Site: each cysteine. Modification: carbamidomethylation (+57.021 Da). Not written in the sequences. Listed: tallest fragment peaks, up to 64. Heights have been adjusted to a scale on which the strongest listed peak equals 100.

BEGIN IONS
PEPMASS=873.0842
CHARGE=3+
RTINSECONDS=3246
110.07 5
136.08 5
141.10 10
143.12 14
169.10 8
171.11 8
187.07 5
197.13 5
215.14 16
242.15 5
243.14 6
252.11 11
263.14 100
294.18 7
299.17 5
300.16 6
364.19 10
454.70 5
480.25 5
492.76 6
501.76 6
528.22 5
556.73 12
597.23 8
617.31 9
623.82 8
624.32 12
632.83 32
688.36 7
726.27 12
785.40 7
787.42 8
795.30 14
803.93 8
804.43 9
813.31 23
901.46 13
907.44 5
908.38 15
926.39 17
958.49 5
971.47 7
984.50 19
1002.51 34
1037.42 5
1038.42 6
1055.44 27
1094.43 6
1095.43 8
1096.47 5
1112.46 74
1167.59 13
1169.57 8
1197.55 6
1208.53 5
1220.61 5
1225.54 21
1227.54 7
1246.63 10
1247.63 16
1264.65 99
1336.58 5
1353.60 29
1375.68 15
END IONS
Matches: {"NHTEDESLEGIQPPVGEHGLNTPF": "firm, 99%"}
Monoisotopic mass: 2616.2092 Da | Backbone bonds with an ion: 13 of 23 | Protein: PDCD10 and GCKIII kinases-associated protein 1 (PGCKA1, Q8IY42) | Species: Homo sapiens
What each peak is: 110.07 Imm-H, 143.12 internal GI-CO, 171.11 internal GI, 187.07 internal EG, 197.13 internal PV, 215.14 internal LE-CO, 242.15 internal IQ, 243.14 internal LE, 252.11 b2, 263.14 y2, 294.18 internal PPV, 299.17 internal GIQ, 300.16 internal LEG, 364.19 y3, 454.70 b8-H2O²⁺, 480.25 internal PPVGE, 528.22 b9²⁺, 556.73 b10²⁺, 597.23 b5, 617.31 internal PPVGEH, 623.82 y12-H2O²⁺, 624.32 y12-H2O²⁺+i, 632.83 y12²⁺, 785.40 y7, 795.30 b7-H2O, 813.31 b7, 908.38 b8-H2O, 926.39 b8, 971.47 y9, 1038.42 b9-NH3, 1055.44 b9, 1095.43 b10-NH3, 1112.46 b10, 1167.59 y11, 1197.55 a11, 1225.54 b11, 1246.63 y12-H2O, 1247.63 y12-H2O+i, 1264.65 y12, 1336.58 b12-NH3, 1353.60 b12, 1375.68 y13-NH3

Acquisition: Organism of origin: Homo sapiens. For these spectra the fragmentation method was HCD.